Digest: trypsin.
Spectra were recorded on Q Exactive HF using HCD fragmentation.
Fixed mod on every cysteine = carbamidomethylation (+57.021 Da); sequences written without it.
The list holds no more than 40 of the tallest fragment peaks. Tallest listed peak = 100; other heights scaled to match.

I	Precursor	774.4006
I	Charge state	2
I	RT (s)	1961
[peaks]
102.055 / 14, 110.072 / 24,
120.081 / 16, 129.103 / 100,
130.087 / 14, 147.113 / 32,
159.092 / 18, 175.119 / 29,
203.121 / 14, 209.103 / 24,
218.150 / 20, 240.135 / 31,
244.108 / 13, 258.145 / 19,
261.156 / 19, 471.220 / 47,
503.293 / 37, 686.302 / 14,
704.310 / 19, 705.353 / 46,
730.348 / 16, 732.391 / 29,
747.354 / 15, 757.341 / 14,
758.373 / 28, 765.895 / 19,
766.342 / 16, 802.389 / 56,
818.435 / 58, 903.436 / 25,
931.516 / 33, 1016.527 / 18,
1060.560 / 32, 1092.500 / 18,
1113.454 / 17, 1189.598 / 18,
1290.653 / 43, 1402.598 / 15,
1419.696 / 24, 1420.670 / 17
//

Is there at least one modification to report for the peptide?
Nope.

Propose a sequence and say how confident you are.
  KETEEILSDSGLAR: firm

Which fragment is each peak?
y_8 = 818.435, y_7 = 705.353, y_12 = 1290.653, y_5 = 503.293, y_9 = 931.516, y_10 = 1060.560, b_2-H2O = 240.135, y_1 = 175.119, y_13 = 1419.696, b_2 = 258.145, precursor-NH3^2 = 765.895, y_11 = 1189.598, immonium E = 102.055

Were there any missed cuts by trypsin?
1 found, after K1.

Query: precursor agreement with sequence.
The calculated m/z comes out at 774.3992, for an error of +1.8 ppm.

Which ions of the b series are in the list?
b2.

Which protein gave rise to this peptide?
Uncharacterized protein LOC116287130 isoform X1 (LOC116287130, A0A6P8HAV6, Actinia tenebrosa), residues 335 to 348.